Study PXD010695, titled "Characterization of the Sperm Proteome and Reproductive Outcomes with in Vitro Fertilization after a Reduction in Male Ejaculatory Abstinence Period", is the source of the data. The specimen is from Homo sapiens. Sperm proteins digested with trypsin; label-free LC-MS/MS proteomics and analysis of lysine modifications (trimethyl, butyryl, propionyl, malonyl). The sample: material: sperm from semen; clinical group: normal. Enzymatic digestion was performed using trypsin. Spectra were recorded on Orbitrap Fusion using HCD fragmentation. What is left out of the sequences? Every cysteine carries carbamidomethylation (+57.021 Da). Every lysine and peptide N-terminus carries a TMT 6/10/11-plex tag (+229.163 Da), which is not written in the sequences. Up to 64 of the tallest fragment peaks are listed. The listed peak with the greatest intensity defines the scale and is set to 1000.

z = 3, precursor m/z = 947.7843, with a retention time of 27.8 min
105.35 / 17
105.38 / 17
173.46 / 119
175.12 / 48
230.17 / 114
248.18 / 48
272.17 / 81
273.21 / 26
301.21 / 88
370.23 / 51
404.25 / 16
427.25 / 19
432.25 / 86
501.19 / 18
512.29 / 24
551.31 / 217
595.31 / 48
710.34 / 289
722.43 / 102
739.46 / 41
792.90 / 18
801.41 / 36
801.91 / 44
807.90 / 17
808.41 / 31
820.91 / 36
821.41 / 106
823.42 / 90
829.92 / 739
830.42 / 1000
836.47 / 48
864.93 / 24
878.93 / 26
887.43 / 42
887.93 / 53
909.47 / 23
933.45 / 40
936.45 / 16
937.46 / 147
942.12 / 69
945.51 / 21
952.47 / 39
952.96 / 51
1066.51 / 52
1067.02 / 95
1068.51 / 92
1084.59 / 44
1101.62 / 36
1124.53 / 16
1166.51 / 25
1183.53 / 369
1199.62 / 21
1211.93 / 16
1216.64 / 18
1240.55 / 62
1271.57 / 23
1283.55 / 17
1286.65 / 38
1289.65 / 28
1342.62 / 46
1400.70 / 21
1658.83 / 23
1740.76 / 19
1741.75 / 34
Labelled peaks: 175.12 [y1 +R], 272.17 [y2 +P], 739.46 [y6], 370.23 [y6++], 427.25 [y7++ +N], 1101.62 [y9 +FT], 551.31 [y9++], 1216.64 [y10 +D], 801.41 [y14++], 1658.83 [y15 +G], 829.92 [y15++], 887.43 [y16++ +N[+0.9840]], 1066.51 [y19++ +LNM], 301.21 [b1 +A], 432.25 [b2 +M], 595.31 [b3 +Y], 710.34 [b4 +D], 823.42 [b5 +L], 937.46 [b6 +N], 1068.51 [b7 +M], 1183.53 [b8 +N[+0.9840]], 1240.55 [b9 +G], 512.29 [y4-NH3], 722.43 [y6-NH3], 836.47 [y7-NH3], 1084.59 [y9-NH3], 1199.62 [y10-NH3], 1286.65 [y11-NH3], 1400.70 [y12-NH3], 792.90 [y14-NH3++], 820.91 [y15-H2O++], 1166.51 [b8-NH3], 273.21 [a1], 404.25 [a2], 909.47 [a6], 942.12 [parent-NH3+++], 501.19 [int PSNSD], 230.17 [tag ion], 801.91 [y14++ iso1], 830.42 [y15++ iso1], 887.93 [y16++ iso1], 1067.02 [y19++ iso1]
Likeliest peptide: AMYDLNMN[+0.9840]GPSNSDFTNPLTRPR
Estimated confidence: almost certain, 99%
Mods: deamidation on N8
Formula: C118[13C]4H190N33[15N]O40S2
Calculated mass: 2840.3425 Da
Precursor mass error: -4.0 ppm
Matched intensity: 85%
Bond coverage: 15 of 22
Source protein: Kelch-like protein 10 (KLHL10, Q6JEL2)
Protein positions: 265-287
Observed mass: 2840.331 Da
Residues the ladder does not order: P10-S13, F15-T16, P18-R21